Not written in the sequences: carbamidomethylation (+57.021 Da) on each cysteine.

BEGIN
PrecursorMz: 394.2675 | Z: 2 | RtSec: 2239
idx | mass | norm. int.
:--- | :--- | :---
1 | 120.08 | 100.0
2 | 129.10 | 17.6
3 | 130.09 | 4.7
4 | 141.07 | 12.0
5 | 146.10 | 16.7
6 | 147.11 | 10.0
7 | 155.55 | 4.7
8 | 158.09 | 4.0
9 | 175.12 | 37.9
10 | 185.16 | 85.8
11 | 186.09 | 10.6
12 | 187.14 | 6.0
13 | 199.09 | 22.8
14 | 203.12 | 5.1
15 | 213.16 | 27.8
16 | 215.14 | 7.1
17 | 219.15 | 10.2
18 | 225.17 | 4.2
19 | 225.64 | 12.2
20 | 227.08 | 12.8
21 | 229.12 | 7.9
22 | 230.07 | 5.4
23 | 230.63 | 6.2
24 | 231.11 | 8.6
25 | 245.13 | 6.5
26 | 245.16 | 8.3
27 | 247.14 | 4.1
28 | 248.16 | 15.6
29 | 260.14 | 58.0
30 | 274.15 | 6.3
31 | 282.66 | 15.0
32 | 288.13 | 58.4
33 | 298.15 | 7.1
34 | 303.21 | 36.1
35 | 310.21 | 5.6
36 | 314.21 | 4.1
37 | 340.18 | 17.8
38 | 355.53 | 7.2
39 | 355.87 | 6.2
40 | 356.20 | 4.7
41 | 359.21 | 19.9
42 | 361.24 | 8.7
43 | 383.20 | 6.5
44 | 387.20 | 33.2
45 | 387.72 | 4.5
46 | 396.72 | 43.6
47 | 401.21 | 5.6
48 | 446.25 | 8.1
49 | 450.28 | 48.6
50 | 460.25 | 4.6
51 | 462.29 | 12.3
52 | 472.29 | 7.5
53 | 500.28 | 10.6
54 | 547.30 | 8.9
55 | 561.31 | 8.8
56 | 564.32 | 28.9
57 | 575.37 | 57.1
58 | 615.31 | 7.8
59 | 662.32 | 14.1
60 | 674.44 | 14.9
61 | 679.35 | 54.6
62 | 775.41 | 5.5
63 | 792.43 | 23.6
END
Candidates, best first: {"LVLTLTK": "low, 50%", "LVLTITK": "low, 50%"}
Observed mass: 786.520 Da
Assigned peaks (top candidate): y1 (147.11), y2 (248.16), y3 (361.24), y4 (462.29), y5 (575.37), y6 (674.44), b2 (213.16), y1-H2O (129.10), y1-NH3 (130.09), a2 (185.16), VLT internal (314.21)

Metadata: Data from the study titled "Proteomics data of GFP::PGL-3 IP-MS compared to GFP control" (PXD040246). Sample origin: Caenorhabditis elegans. Sample conditions: material: embryos; treatment: heat stress (26 °C); extract: GFP-Trap immunoprecipitation. Peptides were generated by digestion with trypsin. The peptide ions were fragmented by HCD; the mass spectrometer was Orbitrap Exploris 480.